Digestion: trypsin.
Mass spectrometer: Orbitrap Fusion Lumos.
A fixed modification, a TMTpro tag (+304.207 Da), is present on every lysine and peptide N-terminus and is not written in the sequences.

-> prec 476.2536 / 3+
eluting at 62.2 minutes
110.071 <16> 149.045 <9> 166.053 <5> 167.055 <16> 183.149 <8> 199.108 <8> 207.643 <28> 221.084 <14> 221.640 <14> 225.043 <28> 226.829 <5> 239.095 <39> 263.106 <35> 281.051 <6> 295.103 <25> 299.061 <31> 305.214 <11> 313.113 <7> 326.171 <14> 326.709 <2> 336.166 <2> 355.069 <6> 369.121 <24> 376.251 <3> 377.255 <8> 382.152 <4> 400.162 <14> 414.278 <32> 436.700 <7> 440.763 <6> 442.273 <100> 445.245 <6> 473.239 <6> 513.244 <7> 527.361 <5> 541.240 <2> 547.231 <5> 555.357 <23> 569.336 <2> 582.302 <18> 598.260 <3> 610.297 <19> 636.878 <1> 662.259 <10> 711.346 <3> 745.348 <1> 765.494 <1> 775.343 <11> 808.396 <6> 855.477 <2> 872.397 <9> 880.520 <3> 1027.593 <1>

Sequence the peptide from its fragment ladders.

Converting the precursor at m/z 476.2536 (3+) to neutral mass gives 1425.739 Da.

Stepping through the y ions from the C-terminus, beginning from water plus a proton (19.018):
y1 166.053: +147.035 = M(+15.99)
y2 263.106: +97.053 = P
y3 400.162: +137.056 = H
y4 547.231: +147.069 = F
y5 662.259: +115.028 = D
y6 775.343: +113.084 = L/I
y7 872.397: +97.054 = P
End of the y ladder to MH+: 554.35 = tentatively H + L/I, after taking off the terminal +304.21, order unknown

In the b series, reading runs from the N-terminus and begins at a proton (1.007):
b1 442.273: +441.266 = H with the terminal +304.21
b2 555.357: +113.084 = L/I
b4 765.494: +210.137 = tentatively L/I + P, order unknown
b5 880.520: +115.026 = D
b6 1027.593: +147.073 = F
Gap from the last b ion to MH+ - H2O: 381.14 = an open gap

Sequence matched: HLPLDFHPM[+15.9949] (theoretical mass 1425.740 Da). The ladders do not distinguish L from I.

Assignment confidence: near certain
What each peak is:
ion	m/z
imm H	110.071
y1	166.053
y2-CH4SO	199.108
b1++	221.640
y2	263.106
tag ion	305.214
internal PLD	326.171
b3++	326.709
y3-CH4SO	336.166
y3-H2O	382.152
y3	400.162
a1	414.278
y7++	436.700
b5++	440.763
b1	442.273
internal PLDF	473.239
internal LDFH	513.244
a2	527.361
y4	547.231
b2	555.357
y5-CH4SO	598.260
internal PLDFH	610.297
y5	662.259
y6-CH4SO	711.346
b4	765.494
y6	775.343
y7-CH4SO	808.396
y7	872.397
b5	880.520
b6	1027.593